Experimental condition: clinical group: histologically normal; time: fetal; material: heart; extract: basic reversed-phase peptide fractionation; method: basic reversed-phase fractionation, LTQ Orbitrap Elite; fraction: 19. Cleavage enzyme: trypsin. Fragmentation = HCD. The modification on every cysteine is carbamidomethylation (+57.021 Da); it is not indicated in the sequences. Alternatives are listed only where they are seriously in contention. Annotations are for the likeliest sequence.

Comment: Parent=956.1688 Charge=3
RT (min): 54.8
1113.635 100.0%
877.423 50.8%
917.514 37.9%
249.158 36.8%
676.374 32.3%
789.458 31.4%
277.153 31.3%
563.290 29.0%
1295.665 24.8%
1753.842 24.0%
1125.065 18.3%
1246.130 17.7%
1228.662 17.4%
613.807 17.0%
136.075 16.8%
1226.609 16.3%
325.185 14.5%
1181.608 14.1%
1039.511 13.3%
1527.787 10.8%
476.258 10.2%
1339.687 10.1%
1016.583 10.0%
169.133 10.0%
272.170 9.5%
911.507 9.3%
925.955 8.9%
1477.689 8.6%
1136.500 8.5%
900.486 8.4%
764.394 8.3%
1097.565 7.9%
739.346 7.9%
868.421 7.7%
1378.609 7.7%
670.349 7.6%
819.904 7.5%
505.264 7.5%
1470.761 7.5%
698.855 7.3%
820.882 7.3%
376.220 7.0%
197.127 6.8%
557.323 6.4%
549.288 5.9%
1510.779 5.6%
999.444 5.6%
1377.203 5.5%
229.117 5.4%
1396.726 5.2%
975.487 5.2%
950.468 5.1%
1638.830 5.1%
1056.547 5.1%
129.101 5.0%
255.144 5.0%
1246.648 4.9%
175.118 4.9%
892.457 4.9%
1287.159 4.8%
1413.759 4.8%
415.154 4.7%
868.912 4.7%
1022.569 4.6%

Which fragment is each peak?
{"1113.64": "y10", "877.42": "b16 2+", "917.51": "y8", "249.16": "a2", "676.37": "y6", "789.46": "y7", "277.15": "b2", "563.29": "y5", "1295.67": "y24 2+", "1753.84": "b16", "1125.07": "y21 2+", "1246.13": "y23 2+", "1228.66": "y11", "613.81": "b10 2+", "136.08": "Y immonium", "1226.61": "b10", "325.19": "internal PVQ", "1181.61": "y22 2+", "1039.51": "b19 2+", "1527.79": "y15", "476.26": "y4", "1339.69": "b11", "1016.58": "y9", "169.13": "internal PV-CO", "272.17": "y2", "911.51": "b7", "925.96": "b17 2+", "900.49": "y8-NH3", "764.39": "y15 2+", "1097.57": "b9", "868.42": "b16-H2O 2+", "670.35": "b11 2+", "819.90": "b15 2+", "505.26": "b4", "1470.76": "y14", "698.86": "b12 2+", "376.22": "b3", "197.13": "internal PV", "557.32": "y10 2+", "549.29": "b9 2+", "1377.20": "y25 2+", "229.12": "internal VE", "975.49": "b18 2+", "1056.55": "y20 2+", "255.14": "y2-NH3", "175.12": "y1", "1287.16": "y24-NH3 2+", "868.91": "b16-NH3 2+"}

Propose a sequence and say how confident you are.
LYVELHRGEELGGGQDPVQLLSGFPR
Probability: 99%

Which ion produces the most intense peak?
The m/z 1113.635 peak is y10, meaning the last 10 residues (PVQLLSGFPR), charge 1+.

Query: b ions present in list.
b2, b3, b4, b7, b9, b10, b11, b12, b15, b16, b17, b18 and b19.

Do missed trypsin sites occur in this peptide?
Cleavage did not occur after R7; the total is 1.

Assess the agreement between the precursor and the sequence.
The calculated m/z is 956.1664, so the error is +2.5 ppm.